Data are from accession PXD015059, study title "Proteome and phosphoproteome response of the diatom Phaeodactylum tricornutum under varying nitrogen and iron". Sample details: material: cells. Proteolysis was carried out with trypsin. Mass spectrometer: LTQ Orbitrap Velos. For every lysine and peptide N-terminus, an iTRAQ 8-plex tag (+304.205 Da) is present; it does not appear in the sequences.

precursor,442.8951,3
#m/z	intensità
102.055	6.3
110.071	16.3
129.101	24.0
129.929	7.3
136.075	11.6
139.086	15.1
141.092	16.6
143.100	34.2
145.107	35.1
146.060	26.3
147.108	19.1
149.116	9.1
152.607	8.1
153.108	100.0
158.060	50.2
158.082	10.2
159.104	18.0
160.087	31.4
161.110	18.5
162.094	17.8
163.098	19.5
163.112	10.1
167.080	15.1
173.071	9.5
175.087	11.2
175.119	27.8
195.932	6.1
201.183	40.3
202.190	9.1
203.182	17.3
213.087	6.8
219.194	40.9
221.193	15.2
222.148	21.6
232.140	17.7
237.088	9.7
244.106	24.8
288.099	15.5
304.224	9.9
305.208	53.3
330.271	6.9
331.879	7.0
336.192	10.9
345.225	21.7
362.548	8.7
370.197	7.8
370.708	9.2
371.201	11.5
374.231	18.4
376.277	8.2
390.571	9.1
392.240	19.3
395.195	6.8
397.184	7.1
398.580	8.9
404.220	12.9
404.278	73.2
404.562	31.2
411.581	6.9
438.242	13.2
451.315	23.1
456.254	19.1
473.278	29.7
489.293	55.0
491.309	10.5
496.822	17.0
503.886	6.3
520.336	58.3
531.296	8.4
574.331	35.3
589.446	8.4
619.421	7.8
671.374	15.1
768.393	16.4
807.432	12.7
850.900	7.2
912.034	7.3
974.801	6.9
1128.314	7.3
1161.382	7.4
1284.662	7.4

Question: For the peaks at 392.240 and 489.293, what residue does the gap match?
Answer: For a gap of 97.053, the match is proline (P), with residue mass 97.053.

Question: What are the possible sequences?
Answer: SPS[Phospho]PTQIGR (confidence 98%)

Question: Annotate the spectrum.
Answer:
- y1, 175.119
- y2, 232.140
- y3, 345.225
- y4, 473.278
- y5, 574.331
- y6, 671.374
- y6++, 336.192
- b1, 392.240
- b2, 489.293
- y4-NH3, 456.254
- y7-H3PO4++, 370.708
- cleaved tag, 305.208

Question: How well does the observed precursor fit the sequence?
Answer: Compared with the calculated m/z (442.8955), the error amounts to -1.0 ppm.

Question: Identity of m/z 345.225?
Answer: It is y3 at m/z 345.225: the last 3 residues (IGR), charge 1+.

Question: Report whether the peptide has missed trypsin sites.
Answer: No missed cleavages.